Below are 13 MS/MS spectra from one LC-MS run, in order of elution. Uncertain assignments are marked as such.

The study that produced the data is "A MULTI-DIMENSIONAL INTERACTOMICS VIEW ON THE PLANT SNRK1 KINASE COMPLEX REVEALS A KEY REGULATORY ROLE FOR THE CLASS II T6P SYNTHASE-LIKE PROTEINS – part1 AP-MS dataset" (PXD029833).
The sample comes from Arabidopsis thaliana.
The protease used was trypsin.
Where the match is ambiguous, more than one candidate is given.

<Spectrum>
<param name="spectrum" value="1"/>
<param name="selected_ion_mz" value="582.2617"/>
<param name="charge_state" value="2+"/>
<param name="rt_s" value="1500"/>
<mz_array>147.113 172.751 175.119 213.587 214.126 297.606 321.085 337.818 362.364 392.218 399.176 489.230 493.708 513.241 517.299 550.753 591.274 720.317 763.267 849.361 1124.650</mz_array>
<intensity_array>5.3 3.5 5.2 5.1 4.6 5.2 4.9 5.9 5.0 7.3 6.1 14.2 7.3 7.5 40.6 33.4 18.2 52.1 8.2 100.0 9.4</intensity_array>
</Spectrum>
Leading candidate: GEKEEEEASR
Reliability: 95%
Mods: none
Cleavages seen: 5 of 9
Neutral mass: 1162.509 Da
Labelled peaks: 175.119 [y1] | 489.230 [y8^2] | 591.274 [y5] | 720.317 [y6] | 849.361 [y7]

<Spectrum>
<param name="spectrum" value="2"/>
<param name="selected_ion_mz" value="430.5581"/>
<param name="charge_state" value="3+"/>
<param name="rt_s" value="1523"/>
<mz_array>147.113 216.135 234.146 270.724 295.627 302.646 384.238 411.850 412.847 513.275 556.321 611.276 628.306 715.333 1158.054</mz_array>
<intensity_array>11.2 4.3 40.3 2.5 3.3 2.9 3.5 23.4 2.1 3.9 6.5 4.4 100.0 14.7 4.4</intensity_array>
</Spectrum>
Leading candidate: none found
Neutral mass: 1288.652 Da

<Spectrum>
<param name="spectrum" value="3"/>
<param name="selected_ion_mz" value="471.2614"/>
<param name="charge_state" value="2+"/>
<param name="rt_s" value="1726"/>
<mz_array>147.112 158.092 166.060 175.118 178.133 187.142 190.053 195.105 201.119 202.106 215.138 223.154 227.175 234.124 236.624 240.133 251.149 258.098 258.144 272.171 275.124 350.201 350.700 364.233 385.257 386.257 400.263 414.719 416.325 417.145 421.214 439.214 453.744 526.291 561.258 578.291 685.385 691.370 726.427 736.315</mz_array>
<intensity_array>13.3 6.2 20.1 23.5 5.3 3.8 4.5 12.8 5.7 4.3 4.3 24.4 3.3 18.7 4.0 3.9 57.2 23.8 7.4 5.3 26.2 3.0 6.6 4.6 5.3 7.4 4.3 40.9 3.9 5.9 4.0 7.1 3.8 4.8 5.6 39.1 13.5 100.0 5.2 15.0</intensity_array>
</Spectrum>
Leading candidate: LHIQSSTR
Reliability: 70%
Close rivals: another sequence or form, 30%
Neutral mass: 940.508 Da
Labelled peaks: 158.092 [y1-17] | 175.118 [y1] | 223.154 [a2] | 251.149 [b2] | 364.233 [b3] | 414.719 [y7^2] | 561.258 [y5-17] | 578.291 [y5] | 691.370 [y6]

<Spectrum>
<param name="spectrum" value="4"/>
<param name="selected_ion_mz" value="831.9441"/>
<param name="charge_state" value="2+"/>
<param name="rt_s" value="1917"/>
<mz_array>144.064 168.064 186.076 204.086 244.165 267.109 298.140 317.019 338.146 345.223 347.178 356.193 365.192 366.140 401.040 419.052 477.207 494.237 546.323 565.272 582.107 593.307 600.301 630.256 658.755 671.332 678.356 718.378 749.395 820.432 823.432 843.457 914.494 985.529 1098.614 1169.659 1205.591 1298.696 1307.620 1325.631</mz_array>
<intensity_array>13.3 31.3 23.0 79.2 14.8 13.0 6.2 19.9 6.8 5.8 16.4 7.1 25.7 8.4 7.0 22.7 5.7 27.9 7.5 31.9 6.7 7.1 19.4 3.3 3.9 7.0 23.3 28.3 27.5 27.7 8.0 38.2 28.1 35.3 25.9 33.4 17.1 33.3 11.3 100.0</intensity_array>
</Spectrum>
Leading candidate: unassigned
Neutral mass: 1661.874 Da

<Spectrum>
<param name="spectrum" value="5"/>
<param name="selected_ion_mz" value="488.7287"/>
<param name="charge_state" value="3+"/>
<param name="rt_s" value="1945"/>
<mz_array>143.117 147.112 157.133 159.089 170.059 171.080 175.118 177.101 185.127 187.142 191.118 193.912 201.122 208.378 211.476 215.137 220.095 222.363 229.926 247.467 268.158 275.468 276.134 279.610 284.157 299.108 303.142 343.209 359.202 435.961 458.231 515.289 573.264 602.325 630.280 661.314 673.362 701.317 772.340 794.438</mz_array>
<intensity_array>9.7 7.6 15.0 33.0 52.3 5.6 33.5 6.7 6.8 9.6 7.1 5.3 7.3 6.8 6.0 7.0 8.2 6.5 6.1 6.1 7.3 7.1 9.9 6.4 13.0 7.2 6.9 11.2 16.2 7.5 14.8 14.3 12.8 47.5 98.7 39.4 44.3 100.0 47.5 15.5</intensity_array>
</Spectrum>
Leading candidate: no confident match
Neutral mass: 1463.164 Da

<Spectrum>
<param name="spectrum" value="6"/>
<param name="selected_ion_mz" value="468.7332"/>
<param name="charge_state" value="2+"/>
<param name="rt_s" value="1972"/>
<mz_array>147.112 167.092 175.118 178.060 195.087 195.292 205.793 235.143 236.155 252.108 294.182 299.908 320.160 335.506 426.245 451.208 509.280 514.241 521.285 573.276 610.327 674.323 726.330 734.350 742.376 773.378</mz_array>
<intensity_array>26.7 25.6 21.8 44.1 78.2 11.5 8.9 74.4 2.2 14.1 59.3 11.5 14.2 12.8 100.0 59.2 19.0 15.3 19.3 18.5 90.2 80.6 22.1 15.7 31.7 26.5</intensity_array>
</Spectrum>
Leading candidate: GHGYVEFK
Reliability: 85%
Close rivals: another sequence or form, 15%
Mods: none
Cleavages seen: 5 of 7
Neutral mass: 935.452 Da
Labelled peaks: 147.112 [y1] | 167.092 [a2] | 195.087 [b2] | 252.108 [b3] | 294.182 [y2] | 320.160 [int. GYV] | 514.241 [b5] | 742.376 [y6]

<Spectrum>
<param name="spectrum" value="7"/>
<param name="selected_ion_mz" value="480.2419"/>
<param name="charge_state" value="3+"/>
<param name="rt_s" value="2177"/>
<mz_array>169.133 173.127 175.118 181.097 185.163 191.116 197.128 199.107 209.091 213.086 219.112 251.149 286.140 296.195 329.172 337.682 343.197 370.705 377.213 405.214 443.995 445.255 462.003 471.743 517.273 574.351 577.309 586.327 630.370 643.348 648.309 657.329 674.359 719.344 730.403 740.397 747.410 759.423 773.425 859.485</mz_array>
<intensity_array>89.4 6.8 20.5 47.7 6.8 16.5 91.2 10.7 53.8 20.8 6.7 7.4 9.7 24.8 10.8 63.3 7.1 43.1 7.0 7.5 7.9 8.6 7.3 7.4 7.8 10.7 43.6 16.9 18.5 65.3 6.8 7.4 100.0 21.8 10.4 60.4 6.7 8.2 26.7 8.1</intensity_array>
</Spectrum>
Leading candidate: unassigned
Neutral mass: 1437.704 Da

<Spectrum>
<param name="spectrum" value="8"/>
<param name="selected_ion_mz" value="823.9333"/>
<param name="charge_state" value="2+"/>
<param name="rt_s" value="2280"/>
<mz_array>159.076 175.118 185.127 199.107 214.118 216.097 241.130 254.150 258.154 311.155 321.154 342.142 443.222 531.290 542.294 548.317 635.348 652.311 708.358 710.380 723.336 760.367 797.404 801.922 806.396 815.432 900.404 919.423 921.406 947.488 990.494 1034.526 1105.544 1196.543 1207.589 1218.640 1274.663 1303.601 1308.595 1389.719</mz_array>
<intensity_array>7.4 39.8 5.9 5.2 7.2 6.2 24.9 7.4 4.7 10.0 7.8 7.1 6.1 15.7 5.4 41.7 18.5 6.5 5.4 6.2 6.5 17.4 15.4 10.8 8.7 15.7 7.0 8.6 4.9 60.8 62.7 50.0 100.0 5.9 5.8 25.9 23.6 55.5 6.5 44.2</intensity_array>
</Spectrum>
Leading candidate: VNSQLASPSQPYSLR
Reliability: 85%
Close rivals: another sequence or form, 15%
Mods: none
Cleavages seen: 8 of 14
Neutral mass: 1645.852 Da
Labelled peaks: 159.076 [int. AS] | 175.118 [y1] | 185.127 [int. LA] | 214.118 [b2] | 216.097 [int. SQ] | 443.222 [int. NSQL] | 542.294 [b5] | 635.348 [y5] | 708.358 [y13-18^2] | 797.404 [b8] | 947.488 [y8] | 1034.526 [y9] | 1105.544 [y10] | 1218.640 [y11]

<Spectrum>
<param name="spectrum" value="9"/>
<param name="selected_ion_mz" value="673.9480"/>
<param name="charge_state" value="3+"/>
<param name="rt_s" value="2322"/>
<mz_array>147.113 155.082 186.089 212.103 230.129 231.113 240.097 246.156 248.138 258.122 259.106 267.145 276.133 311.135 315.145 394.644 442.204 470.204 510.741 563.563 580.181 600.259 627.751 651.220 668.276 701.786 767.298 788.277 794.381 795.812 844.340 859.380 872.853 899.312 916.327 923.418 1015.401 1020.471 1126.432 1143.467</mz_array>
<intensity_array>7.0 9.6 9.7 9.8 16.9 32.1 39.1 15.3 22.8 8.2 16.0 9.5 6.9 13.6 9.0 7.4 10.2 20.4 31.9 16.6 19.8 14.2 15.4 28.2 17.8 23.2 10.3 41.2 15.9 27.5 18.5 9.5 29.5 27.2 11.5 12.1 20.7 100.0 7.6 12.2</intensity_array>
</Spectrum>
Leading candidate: unidentified
Neutral mass: 2018.822 Da

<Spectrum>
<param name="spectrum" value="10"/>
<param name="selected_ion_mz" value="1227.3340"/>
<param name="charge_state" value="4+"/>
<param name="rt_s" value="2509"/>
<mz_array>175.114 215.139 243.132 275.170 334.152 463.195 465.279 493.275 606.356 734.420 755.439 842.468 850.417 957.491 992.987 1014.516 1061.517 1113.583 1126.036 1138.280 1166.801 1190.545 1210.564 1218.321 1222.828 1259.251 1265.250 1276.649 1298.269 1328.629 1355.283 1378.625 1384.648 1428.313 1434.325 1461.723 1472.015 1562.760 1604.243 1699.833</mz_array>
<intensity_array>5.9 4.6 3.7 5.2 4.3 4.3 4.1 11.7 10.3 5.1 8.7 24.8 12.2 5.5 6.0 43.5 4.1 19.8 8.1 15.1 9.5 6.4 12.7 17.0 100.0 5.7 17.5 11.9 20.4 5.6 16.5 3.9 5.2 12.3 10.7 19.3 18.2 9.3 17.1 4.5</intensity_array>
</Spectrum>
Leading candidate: unassigned
Neutral mass: 4905.307 Da

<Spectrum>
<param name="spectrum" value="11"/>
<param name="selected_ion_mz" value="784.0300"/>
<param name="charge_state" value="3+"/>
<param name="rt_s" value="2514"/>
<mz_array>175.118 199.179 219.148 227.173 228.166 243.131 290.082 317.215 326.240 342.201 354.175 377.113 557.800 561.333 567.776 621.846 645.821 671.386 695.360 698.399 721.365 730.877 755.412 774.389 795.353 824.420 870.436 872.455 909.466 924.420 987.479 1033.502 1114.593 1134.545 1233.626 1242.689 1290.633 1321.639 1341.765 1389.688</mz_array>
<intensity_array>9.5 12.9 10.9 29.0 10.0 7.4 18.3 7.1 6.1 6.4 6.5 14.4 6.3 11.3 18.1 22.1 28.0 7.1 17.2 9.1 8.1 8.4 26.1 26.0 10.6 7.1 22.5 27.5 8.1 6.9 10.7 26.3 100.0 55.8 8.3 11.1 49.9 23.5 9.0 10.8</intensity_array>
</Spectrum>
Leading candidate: no confident match
Neutral mass: 2349.068 Da

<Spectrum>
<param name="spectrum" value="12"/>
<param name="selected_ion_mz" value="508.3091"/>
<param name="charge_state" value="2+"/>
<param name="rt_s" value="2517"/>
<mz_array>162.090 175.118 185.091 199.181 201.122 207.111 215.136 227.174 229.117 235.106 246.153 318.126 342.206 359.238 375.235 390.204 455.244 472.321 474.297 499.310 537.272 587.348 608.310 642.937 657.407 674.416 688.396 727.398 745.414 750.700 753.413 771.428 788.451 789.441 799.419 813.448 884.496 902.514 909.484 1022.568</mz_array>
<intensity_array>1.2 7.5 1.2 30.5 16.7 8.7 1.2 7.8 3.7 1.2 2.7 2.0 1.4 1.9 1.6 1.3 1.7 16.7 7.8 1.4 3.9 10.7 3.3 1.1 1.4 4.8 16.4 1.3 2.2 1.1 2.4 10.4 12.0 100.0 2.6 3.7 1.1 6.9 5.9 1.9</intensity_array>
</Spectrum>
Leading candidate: unidentified
Neutral mass: 1014.604 Da

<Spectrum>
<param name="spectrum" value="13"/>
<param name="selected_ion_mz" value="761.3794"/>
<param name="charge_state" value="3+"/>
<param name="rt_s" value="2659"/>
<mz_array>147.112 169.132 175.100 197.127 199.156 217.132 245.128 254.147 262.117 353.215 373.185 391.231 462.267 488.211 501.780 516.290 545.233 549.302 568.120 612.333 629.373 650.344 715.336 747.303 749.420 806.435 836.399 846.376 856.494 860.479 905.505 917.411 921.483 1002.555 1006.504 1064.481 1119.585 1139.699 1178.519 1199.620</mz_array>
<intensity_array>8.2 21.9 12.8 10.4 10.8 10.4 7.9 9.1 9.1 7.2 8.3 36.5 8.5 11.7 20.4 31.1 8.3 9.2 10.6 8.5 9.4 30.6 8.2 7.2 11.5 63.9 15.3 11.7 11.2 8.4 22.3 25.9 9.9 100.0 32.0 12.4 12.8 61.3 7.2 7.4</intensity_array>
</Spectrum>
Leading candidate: not identified
Neutral mass: 2281.116 Da